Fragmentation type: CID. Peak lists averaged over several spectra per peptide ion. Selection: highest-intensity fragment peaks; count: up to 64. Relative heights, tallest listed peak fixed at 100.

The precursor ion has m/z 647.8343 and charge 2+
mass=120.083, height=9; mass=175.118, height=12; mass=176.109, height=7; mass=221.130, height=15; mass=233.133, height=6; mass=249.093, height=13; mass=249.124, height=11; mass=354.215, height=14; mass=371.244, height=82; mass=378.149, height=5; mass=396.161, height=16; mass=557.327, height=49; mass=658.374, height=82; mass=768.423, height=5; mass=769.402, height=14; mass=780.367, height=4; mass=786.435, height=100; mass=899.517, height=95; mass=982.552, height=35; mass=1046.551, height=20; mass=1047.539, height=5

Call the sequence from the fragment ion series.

With a charge of 2+, the precursor at m/z 647.8343 amounts to 1293.654 Da as a neutral molecule.

y ions, from the C-terminus, starting at water plus a proton (19.018):
y1 175.118: +156.100 = R
y3 371.244: +196.126 = possibly P + V (order not shown)
y4 557.327: +186.083 = W
y5 658.374: +101.047 = T
y6 786.435: +128.061 = Q
y7 899.517: +113.082 = L/I
y8 1046.551: +147.034 = M(+15.99)
Gap between the last y ion and the whole peptide (MH+): 248.11 = possibly F + T (order not shown)

b-ion series, N-terminus onward, starting at 1.007 (a proton):
b2 249.124: +248.117 = possibly F + T (order not shown)
b3 396.161: +147.037 = M(+15.99)

That gives (248.117 Da)M[+15.9949]LQTW(196.126 Da)R; these steps do not settle the rest. Read L as L or I.

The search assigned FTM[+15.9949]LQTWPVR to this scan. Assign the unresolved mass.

- FT: calculated 248.116, observed 248.117
- PV: calculated 196.121, observed 196.126
The peptide's calculated mass is 1293.654 Da.

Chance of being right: 99%
Identified fragments: 175.12 y1, 371.24 y3, 557.33 y4, 658.37 y5, 786.44 y6, 899.52 y7, 1046.55 y8, 249.12 b2, 396.16 b3, 354.22 y3-NH3, 768.42 y6-H2O, 769.40 y6-NH3, 982.55 y8-CH4SO, 378.15 b3-H2O, 221.13 a2, 249.09 int TM[+15.9949], 120.08 imm F, 1047.54 y8 13C